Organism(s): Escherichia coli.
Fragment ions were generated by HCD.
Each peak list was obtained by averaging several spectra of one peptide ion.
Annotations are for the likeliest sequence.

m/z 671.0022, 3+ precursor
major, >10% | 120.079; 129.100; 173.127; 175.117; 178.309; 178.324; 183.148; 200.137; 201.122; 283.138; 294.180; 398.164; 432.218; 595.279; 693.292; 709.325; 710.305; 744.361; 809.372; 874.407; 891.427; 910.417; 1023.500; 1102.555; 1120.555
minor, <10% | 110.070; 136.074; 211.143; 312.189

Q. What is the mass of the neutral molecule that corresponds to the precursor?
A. First m/z − 1.00728, then × 3: 2009.985 Da.

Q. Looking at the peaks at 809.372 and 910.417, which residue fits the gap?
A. The peaks are 101.045 apart, matching threonine (T) with residue mass 101.048.

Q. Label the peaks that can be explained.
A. 175.117 y1 +R, 432.218 y3 +QE, 595.279 y4 +Y, 710.305 y5 +N[+0.9840], 809.372 y6 +V, 910.417 y7 +T, 1023.500 y8 +L, 1120.555 y9 +P, 200.137 b2 +AK, 744.361 b7, 891.427 b8 +F, 874.407 b8-NH3, 173.127 int(TV-CO), 183.148 int(PL-CO), 201.122 int(TV), 211.143 int(PL), 283.138 int(PGQ), 294.180 int(PLT-H2O), 312.189 int(PLT), 398.164 int(PGQD), 120.079 imm F, 136.074 imm Y

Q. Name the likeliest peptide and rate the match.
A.
* AKPGQDFFPLTVN[+0.9840]YQER | almost certain